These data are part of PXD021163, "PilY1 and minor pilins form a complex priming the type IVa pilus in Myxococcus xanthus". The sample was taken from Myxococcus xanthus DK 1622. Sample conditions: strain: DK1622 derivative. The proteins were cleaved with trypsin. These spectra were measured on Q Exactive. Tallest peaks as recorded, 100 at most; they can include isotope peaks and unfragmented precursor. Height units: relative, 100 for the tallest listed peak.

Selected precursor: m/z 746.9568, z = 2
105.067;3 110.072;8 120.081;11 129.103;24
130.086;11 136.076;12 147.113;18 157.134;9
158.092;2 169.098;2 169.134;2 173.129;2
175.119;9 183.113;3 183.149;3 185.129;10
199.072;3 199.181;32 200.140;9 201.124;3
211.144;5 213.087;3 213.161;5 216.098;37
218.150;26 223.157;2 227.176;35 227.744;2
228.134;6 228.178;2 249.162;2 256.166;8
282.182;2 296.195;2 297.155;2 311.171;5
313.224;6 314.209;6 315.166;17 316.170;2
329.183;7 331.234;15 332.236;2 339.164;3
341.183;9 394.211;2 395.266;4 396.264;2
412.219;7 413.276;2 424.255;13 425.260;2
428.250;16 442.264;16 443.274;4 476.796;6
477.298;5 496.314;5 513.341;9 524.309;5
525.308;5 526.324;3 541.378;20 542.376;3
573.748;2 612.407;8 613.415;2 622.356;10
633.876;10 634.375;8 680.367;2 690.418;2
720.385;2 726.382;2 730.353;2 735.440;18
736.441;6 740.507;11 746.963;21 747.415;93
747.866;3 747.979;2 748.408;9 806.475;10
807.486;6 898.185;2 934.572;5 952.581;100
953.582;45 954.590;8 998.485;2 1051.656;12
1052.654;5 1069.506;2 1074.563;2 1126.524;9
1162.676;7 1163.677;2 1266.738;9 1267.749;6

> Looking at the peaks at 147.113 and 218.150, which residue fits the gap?
Subtraction gives 71.037, which matches the residue mass of alanine (A) (71.037).

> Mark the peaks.
y1-H2O (129.103), y1-NH3 (130.086), y1 (147.113), int. IA-CO (157.134), int. AP (169.098), int. PI-CO (183.149), int. IA (185.129), a2 (199.181), y2-H2O (200.140), y2-NH3 (201.124), int. PI (211.144), int. PD (213.087), int. SQ (216.098), y2 (218.150), b2 (227.176), int. QV (228.134), b2 isotope (228.178), int. API (282.182), b3-H2O (296.195), int. SQV-H2O (297.155), int. LSQ-H2O (311.171), y3-H2O (313.224), b3 (314.209), int. SQV (315.166), int. SQV isotope (316.170), int. LSQ (329.183), y3 (331.234), y3 isotope (332.236), int. PDK (341.183), int. APII (395.266), int. SQVP (412.219), b4-H2O (424.255), b4-H2O isotope (425.260), int. LSQV (428.250), b4 (442.264), y9++ (476.796), y9++ isotope (477.298), b5-NH3 (524.309), b10++ (525.308), y10++ (526.324), y5 (541.378), y6 (612.407), y6 isotope (613.415), int. PDKAPI (622.356), y12++ (633.876), y12++ isotope (634.375), y13++ (690.418), y7 (740.507), precursor++ (746.963), y9-H2O (934.572), y9 (952.581), y9 isotope (953.582), y9 2nd isotope (954.590), y10 (1051.656), y10 isotope (1052.654), b11 (1162.676), b11 isotope (1163.677), y12 (1266.738), y12 isotope (1267.749)

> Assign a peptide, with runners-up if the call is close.
1. LLSQVPDKAPIIAK [0.99]

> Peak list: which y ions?
y1, y2, y3, y5, y6, y7, y9, y10, y12 and y13.

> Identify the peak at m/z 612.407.
The peak at m/z 612.407 is assigned to y6, which represents the last 6 residues (APIIAK), charge 1+.

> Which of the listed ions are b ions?
b2, b3, b4, b10 and b11.